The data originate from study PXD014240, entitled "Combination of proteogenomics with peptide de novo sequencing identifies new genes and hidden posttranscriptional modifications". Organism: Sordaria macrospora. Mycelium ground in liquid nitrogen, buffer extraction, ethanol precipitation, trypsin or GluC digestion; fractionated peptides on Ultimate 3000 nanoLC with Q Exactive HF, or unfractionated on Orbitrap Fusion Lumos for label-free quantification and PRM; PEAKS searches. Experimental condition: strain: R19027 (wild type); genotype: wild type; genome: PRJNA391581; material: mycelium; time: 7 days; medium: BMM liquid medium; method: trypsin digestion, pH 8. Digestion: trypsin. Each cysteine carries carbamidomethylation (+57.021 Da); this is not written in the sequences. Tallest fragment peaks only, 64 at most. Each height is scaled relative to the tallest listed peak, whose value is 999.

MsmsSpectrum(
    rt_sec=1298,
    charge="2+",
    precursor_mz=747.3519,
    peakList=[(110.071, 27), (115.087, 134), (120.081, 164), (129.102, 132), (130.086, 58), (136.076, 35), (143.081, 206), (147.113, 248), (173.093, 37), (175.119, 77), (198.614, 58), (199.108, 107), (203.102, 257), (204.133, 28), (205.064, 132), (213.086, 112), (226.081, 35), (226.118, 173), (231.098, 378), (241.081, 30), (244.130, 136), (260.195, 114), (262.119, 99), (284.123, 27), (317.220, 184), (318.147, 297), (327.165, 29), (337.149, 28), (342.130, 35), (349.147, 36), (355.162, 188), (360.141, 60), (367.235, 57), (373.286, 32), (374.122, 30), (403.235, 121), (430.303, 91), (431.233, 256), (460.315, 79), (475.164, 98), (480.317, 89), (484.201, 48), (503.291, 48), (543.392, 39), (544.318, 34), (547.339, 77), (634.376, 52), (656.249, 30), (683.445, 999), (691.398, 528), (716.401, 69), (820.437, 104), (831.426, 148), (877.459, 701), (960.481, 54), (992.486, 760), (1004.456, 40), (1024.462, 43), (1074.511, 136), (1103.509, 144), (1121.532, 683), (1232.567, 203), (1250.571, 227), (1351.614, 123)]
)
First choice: AATEEN[+0.9840]GEGSSSLIK
Conf.: 99%
Other contenders: nothing close
Modifications: deamidation on N6
Elemental formula: C60H100N16O28
Theoretical neutral mass: 1492.6893 Da
Error: -0.0 ppm
Bonds covered: 13 of 14
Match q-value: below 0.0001
Taxon: Sordaria macrospora
Precursor neutral mass: 1492.689 Da
Residues the ladder does not order: none
Interpreted peaks: 115.087 -> a2; 129.102 -> y1-H2O; 130.086 -> y1-NH3; 143.081 -> b2; 147.113 -> y1; 173.093 -> int(AT); 203.102 -> int(TE-CO); 213.086 -> int(TE-H2O); 226.118 -> b3-H2O; 231.098 -> int(TE); 244.130 -> b3; 260.195 -> y2; 342.130 -> int(TEE-H2O); 355.162 -> b4-H2O; 360.141 -> int(TEE); 373.286 -> y3; 374.122 -> int(EEN[+0.9840]); 460.315 -> y4; 475.164 -> int(TEEN[+0.9840]); 484.201 -> b5-H2O; 547.339 -> y5; 634.376 -> y6; 656.249 -> b7-H2O; 691.398 -> y7; 820.437 -> y8; 877.459 -> y9; 992.486 -> y10; 1103.509 -> y11-H2O; 1121.532 -> y11; 1232.567 -> y12-H2O; 1250.571 -> y12; 1351.614 -> y13